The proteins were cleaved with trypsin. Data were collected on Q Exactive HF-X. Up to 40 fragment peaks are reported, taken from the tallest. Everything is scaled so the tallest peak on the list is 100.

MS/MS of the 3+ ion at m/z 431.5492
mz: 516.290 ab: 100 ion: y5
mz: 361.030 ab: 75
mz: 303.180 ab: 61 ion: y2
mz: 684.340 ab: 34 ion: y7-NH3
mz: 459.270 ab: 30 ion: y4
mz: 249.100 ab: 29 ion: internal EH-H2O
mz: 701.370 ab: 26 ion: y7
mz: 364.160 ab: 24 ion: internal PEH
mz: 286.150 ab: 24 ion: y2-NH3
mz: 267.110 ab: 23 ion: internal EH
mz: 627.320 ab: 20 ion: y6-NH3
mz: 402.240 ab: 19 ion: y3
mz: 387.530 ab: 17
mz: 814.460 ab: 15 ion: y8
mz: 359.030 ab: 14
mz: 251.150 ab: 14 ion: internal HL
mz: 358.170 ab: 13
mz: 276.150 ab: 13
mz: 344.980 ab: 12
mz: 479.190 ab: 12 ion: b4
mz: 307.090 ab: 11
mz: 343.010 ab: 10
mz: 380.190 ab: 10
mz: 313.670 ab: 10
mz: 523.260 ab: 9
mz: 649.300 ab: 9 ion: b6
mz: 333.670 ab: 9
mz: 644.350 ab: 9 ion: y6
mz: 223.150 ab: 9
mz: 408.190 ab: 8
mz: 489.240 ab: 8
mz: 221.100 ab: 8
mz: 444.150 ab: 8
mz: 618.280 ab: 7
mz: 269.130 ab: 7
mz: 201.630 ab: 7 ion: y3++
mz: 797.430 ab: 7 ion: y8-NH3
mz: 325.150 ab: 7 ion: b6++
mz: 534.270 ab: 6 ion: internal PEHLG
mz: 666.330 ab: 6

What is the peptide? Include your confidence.
#1 DPEHLGQGGVQR - secure, 99%

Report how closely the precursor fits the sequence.
The calculated m/z comes out at 431.5496, for an error of -0.9 ppm.

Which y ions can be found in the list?
y2, y3, y4, y5, y6, y7 and y8.

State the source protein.
Complement C3 (C3, A6KQR3), residues 948 to 959.

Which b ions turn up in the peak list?
b4 and b6.